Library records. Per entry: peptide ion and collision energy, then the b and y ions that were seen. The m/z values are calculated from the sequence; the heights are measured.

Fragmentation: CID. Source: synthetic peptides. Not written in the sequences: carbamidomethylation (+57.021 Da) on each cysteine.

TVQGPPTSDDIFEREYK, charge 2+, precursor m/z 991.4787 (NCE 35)
    310.176=10 "y2"
    329.182=3 "b3"
    439.219=3 "y3"
    580.309=1 "b6"
    595.320=26 "y4"
    681.357=1 "b7"
    724.362=12 "y5"
    750.354=10 "y12 2+"
    768.389=3 "b8"
    772.373=1 "b14 2+"
    798.881=100 "y13 2+"
    827.391=90 "y14 2+"
    836.894=3 "b15 2+"
    871.431=21 "y6"
    883.416=81 "b9"
    891.421=19 "y15 2+"
    918.426=10 "b16 2+"
    940.955=10 "y16 2+"
    984.515=25 "y7"
    1099.542=53 "y8"
    1111.527=3 "b11"
    1214.569=12 "y9"
    1301.601=15 "y10"
    1387.638=4 "b13"
    1402.649=4 "y11"
    1499.701=14 "y12"
    1543.739=4 "b14"
    1596.754=22 "y13"
    1653.776=22 "y14"
    1672.781=21 "b15"
    1835.845=4 "b16"

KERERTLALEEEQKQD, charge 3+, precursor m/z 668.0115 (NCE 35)
    262.103=4 "y2"
    390.198=2 "y3"
    518.257=2 "y4"
    549.325=2 "b9 2+"
    613.846=7 "b10 2+"
    647.299=2 "y5"
    678.367=8 "b11 2+"
    742.889=29 "b12 2+"
    776.342=1 "y6"
    806.918=32 "b13 2+"
    870.966=100 "b14 2+"
    872.945=3 "y14 2+"

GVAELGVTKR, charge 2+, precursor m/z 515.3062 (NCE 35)
    157.097=5 "b2"
    175.119=6 "y1"
    228.134=9 "b3"
    280.679=1 "y5 2+"
    303.214=4 "y2"
    337.221=13 "y6 2+"
    357.177=12 "b4"
    401.743=12 "y7 2+"
    404.262=21 "y3"
    428.250=2 "b9 2+"
    437.261=86 "y8 2+"
    470.261=7 "b5"
    486.795=3 "y9 2+"
    503.330=13 "y4"
    527.282=2 "b6"
    560.352=100 "y5"
    626.351=4 "b7"
    673.436=53 "y6"
    727.398=3 "b8"
    802.478=16 "y7"
    855.493=3 "b9"
    873.515=25 "y8"

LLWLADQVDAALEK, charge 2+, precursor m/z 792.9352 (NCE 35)
    276.155=3 "y2"
    389.239=11 "y3"
    413.255=25 "b3"
    460.277=10 "y4"
    526.339=17 "b4"
    530.269=1 "y10 2+"
    531.314=10 "y5"
    586.812=1 "y11 2+"
    597.376=23 "b5"
    646.341=31 "y6"
    679.851=100 "y12 2+"
    712.403=11 "b6"
    736.393=4 "y13 2+"
    745.409=22 "y7"
    840.461=9 "b7"
    873.468=16 "y8"
    939.530=18 "b8"
    988.495=62 "y9"
    1054.557=6 "b9"
    1059.532=82 "y10"
    1125.594=9 "b10"
    1172.616=31 "y11"
    1196.631=13 "b11"
    1309.715=8 "b12"
    1358.695=9 "y12"
    1438.758=7 "b13"

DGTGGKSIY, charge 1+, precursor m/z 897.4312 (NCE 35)
    388.146=7 "b5"
    510.292=5 "y4"
    516.241=27 "b6"
    567.314=17 "y5"
    603.273=29 "b7"
    624.335=6 "y6"
    716.357=100 "b8"
    725.383=6 "y7"
    782.404=83 "y8"

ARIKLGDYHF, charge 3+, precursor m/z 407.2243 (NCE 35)
    166.086=18 "y1"
    228.146=4 "b2"
    291.708=19 "b5 2+"
    303.145=3 "y2"
    319.632=1 "y5 2+"
    320.219=3 "b6 2+"
    341.230=4 "b3"
    376.174=9 "y6 2+"
    377.732=13 "b7 2+"
    459.264=5 "b8 2+"
    466.208=10 "y3"
    469.325=22 "b4"
    496.764=2 "y8 2+"
    527.793=100 "b9 2+"
    581.235=4 "y4"
    582.409=1 "b5"
    638.257=19 "y5"
    639.430=6 "b6"
    751.341=3 "y6"
    754.457=2 "b7"

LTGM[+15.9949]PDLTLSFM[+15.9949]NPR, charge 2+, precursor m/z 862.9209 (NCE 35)
    272.172=5 "y2"
    386.215=6 "y3"
    419.196=23 "b4"
    533.250=10 "y4"
    631.276=9 "b6"
    653.827=22 "y11 2+"
    680.318=24 "y5"
    727.344=9 "y12 2+"
    744.360=10 "b7"
    755.855=22 "y13 2+"
    767.350=55 "y6"
    806.379=7 "y14 2+"
    845.407=19 "b8"
    880.435=28 "y7"
    958.491=10 "b9"
    981.482=40 "y8"
    1045.523=4 "b10"
    1094.566=14 "y9"
    1192.592=2 "b11"
    1209.593=4 "y10"
    1306.646=100 "y11"
    1339.627=3 "b12"
    1453.681=5 "y12"
    1510.703=1 "y13"

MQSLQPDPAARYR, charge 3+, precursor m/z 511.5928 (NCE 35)
    260.106=11 "b2"
    347.138=3 "b3"
    367.209=41 "y6 2+"
    460.222=2 "b4"
    473.249=16 "y8 2+"
    494.283=1 "y3"
    537.278=10 "y9 2+"
    588.281=4 "b5"
    593.820=14 "y10 2+"
    637.336=100 "y11 2+"
    701.365=12 "y12 2+"
    733.410=3 "y6"
    800.361=4 "b7"

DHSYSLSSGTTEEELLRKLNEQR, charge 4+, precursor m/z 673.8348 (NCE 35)
    253.093=28 "b2"
    303.178=21 "y2"
    330.177=3 "y5 2+"
    340.125=8 "b3"
    352.156=3 "b6 2+"
    390.575=5 "y9 3+"
    394.225=3 "y6 2+"
    395.672=3 "b7 2+"
    432.220=5 "y3"
    433.589=8 "y10 3+"
    472.275=8 "y7 2+"
    476.604=5 "y11 3+"
    503.188=10 "b4"
    518.223=3 "b10 2+"
    519.618=8 "y12 3+"
    528.817=13 "y8 2+"
    546.263=13 "y4"
    553.300=28 "y13 3+"
    568.746=5 "b11 2+"
    585.359=13 "y9 2+"
    586.983=36 "y14 3+"
    590.221=13 "b5"
    605.990=44 "y15 3+"
    633.268=8 "b12 2+"
    635.001=46 "y16 3+"
    635.966=49 "b17 3+"
    649.881=23 "y10 2+"
    659.347=28 "y5"
    664.012=28 "y17 3+"
    697.789=3 "b13 2+"
    701.706=8 "y18 3+"
    703.305=21 "b6"
    714.402=59 "y11 2+"
    716.359=10 "b19 3+"
    730.717=26 "y19 3+"
    754.373=15 "b20 3+"
    762.310=10 "b14 2+"
    778.923=85 "y12 2+"
    785.071=62 "y20 3+"
    787.442=13 "y6"
    790.337=15 "b7"
    797.387=23 "b21 3+"
    814.082=100 "y21 3+"
    818.852=13 "b15 2+"
    829.447=95 "y13 2+"
    840.073=8 "b22 3+"
    859.768=10 "y22 3+"
    875.394=5 "b16 2+"
    877.369=5 "b8"
    879.971=49 "y14 2+"
    908.482=64 "y15 2+"
    934.390=15 "b9"
    943.543=26 "y7"
    951.998=59 "y16 2+"
    953.445=38 "b17 2+"
    995.514=51 "y17 2+"
    1017.492=8 "b18 2+"
    1035.438=8 "b10"
    1052.056=13 "y18 2+"
    1095.572=21 "y19 2+"

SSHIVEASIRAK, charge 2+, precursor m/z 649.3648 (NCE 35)
    218.150=2 "y2"
    312.130=39 "b3"
    374.251=8 "y3"
    425.214=43 "b4"
    487.335=8 "y4"
    493.803=4 "y9 2+"
    524.283=29 "b5"
    540.793=13 "b10 2+"
    562.333=66 "y10 2+"
    574.367=21 "y5"
    576.312=20 "b11 2+"
    605.849=7 "y11 2+"
    645.404=6 "y6"
    724.362=12 "b7"
    774.447=55 "y7"
    811.394=5 "b8"
    873.515=100 "y8"
    924.479=2 "b9"
    986.599=29 "y9"
    1080.580=7 "b10"
    1151.617=4 "b11"

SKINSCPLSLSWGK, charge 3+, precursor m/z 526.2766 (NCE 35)
    204.134=3 "y2"
    216.134=6 "b2"
    265.650=5 "b5 2+"
    295.668=2 "y5 2+"
    329.218=2 "b3"
    339.184=8 "y6 2+"
    345.666=9 "b6 2+"
    390.214=10 "y3"
    394.192=16 "b7 2+"
    395.727=2 "y7 2+"
    443.261=20 "b4"
    444.253=73 "y8 2+"
    450.734=58 "b8 2+"
    477.246=46 "y4"
    494.250=39 "b9 2+"
    530.293=1 "b5"
    550.792=10 "b10 2+"
    567.784=5 "y10 2+"
    590.330=38 "y5"
    594.308=12 "b11 2+"
    624.806=8 "y11 2+"
    677.362=100 "y6"
    681.348=11 "y12 2+"
    687.348=4 "b12 2+"
    690.324=36 "b6"
    715.858=3 "b13 2+"
    787.377=2 "b7"
    790.446=5 "y7"
    887.499=25 "y8"
    900.461=7 "b8"
    987.493=2 "b9"

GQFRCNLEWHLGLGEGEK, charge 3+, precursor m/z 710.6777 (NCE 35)
    325.147=2 "b5 2+"
    333.156=13 "b3"
    438.711=3 "b7 2+"
    462.219=2 "y4"
    470.248=24 "y9 2+"
    489.257=4 "b4"
    503.232=3 "b8 2+"
    519.241=13 "y5"
    563.288=42 "y10 2+"
    596.272=11 "b9 2+"
    627.809=2 "y11 2+"
    632.325=8 "y6"
    649.287=2 "b5"
    664.801=73 "b10 2+"
    684.351=5 "y12 2+"
    689.346=100 "y7"
    721.343=28 "b11 2+"
    741.373=3 "y13 2+"
    749.854=9 "b12 2+"
    763.330=4 "b6"
    802.430=65 "y8"
    806.396=7 "b13 2+"
    821.388=4 "y14 2+"
    834.907=7 "b14 2+"
    876.414=9 "b7"
    899.428=31 "b15 2+"
    927.939=9 "b16 2+"
    939.489=26 "y9"
    972.973=6 "y16 2+"
    992.460=39 "b17 2+"
    1005.457=55 "b8"
    1125.569=9 "y10"
    1191.536=26 "b9"
    1254.611=3 "y11"
    1328.595=1 "b10"
    1441.679=1 "b11"

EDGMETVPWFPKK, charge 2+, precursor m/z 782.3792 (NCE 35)
    302.098=2 "b3"
    372.261=17 "y3"
    433.139=2 "b4"
    501.792=1 "y8 2+"
    519.329=8 "y4"
    562.181=2 "b5"
    566.313=2 "y9 2+"
    631.834=2 "y10 2+"
    660.344=20 "y11 2+"
    663.229=2 "b6"
    705.408=3 "y5"
    709.326=1 "b12 2+"
    717.858=6 "y12 2+"
    762.297=10 "b7"
    802.461=100 "y6"
    901.529=13 "y7"
    1002.577=19 "y8"
    1045.430=1 "b9"
    1131.620=13 "y9"
    1192.498=5 "b10"
    1417.646=1 "b12"

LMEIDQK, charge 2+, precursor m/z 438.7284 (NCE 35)
    245.132=25 "b2"
    275.171=14 "y2"
    374.174=9 "b3"
    382.186=2 "y6 2+"
    390.198=6 "y3"
    487.258=4 "b4"
    503.282=12 "y4"
    602.285=18 "b5"
    632.325=100 "y5"
    763.365=11 "y6"